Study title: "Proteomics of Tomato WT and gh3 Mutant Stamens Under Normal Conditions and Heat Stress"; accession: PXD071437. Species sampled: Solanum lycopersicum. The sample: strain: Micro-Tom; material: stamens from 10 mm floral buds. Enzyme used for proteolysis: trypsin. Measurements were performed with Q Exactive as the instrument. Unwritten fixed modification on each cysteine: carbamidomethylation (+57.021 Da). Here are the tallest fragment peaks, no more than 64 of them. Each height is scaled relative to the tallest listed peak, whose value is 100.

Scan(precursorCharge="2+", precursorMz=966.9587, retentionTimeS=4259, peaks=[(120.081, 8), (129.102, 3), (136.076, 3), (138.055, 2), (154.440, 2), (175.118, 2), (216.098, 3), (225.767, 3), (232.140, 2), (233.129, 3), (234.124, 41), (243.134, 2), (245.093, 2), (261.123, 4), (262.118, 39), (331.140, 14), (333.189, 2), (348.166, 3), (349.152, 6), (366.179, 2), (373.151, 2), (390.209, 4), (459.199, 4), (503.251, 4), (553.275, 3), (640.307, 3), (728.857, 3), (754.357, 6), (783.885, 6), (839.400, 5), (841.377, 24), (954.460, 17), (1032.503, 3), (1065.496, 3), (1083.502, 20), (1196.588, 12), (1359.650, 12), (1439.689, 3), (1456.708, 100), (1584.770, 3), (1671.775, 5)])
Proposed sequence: NFSQPYLELSNSYGTGR
Confidence: 0.99
Modifications: none | Monoisotopic mass: 1931.9014 Da | Precursor mass error: +0.8 ppm | Share of listed intensity explained: 94% | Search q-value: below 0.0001 | Order taken from the database: N1-F2
Fragment annotation:
ion	m/z
imm. F	120.08
imm. Y	136.08
y1	175.12
internal-SQ	216.10
y2	232.14
internal-PY-CO	233.13
a2	234.12
internal-LE	243.13
b2-NH3	245.09
internal-PY	261.12
b2	262.12
b3-H2O	331.14
y3	333.19
b3	349.15
y4	390.21
b4-H2O	459.20
internal-PYLE	503.25
y5	553.28
y6	640.31
y13^2	728.86
y7	754.36
y14-H2O^2	783.89
y8	841.38
y9	954.46
y10-H2O	1065.50
y10	1083.50
y11	1196.59
y12	1359.65
y13-NH3	1439.69
y13	1456.71
y14	1584.77
y15	1671.78